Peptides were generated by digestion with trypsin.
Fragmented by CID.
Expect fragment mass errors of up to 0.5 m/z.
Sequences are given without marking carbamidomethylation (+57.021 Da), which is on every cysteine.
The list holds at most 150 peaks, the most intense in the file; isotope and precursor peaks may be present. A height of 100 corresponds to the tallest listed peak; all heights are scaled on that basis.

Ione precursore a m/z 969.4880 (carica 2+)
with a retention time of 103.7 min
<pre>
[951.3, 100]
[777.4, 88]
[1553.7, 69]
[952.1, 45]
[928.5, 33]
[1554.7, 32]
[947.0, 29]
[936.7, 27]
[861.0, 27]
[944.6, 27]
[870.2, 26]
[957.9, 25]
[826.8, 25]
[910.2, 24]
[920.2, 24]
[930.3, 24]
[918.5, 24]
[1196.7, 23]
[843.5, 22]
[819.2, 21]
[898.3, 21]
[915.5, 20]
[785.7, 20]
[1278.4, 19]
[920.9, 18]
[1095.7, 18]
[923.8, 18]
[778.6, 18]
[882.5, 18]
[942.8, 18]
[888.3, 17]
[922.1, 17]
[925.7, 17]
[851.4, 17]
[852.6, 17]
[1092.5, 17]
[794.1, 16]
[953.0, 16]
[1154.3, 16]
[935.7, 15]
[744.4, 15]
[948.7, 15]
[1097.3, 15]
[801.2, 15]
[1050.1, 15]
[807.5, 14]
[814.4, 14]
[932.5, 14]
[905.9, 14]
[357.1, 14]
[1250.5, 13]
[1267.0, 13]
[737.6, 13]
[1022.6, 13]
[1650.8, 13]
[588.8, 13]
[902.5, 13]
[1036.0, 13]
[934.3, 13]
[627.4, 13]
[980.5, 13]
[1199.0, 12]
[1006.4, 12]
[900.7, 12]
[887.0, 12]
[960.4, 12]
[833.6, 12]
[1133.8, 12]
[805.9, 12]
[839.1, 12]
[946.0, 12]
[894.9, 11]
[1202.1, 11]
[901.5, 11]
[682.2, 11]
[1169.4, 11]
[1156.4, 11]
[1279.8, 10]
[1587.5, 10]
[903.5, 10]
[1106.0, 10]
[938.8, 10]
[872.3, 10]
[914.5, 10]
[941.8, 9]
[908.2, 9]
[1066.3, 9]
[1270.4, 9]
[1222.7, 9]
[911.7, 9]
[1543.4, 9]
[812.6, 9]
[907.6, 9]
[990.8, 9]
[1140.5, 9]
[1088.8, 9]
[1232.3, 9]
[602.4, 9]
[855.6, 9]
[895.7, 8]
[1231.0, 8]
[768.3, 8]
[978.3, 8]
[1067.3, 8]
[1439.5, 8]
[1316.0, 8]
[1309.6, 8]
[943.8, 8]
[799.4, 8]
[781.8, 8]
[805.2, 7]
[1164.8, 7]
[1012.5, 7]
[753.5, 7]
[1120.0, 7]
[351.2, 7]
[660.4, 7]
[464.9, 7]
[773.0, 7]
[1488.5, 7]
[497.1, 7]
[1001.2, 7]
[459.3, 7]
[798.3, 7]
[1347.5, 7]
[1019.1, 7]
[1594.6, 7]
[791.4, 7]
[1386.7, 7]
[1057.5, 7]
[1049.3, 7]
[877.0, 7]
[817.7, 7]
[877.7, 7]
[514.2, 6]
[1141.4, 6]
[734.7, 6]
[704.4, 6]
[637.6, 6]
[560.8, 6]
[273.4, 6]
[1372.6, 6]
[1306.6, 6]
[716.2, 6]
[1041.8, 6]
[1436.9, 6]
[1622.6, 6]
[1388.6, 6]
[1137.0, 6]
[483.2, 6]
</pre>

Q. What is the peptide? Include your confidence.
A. DLGVPFLTEDGLFDMIR [firm, 98%]

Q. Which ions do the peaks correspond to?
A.
- y13^2, 777.4
- b8, 843.5
- y7, 851.4
- y15^2, 855.6
- p-H2O^2, 960.4
- y9, 1095.7
- y10, 1196.7
- y11, 1309.6
- b13-H2O, 1386.7
- y13, 1553.7
- y13+i, 1554.7
- b15, 1650.8

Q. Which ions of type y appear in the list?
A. y7, y9, y10, y11, y13 and y15.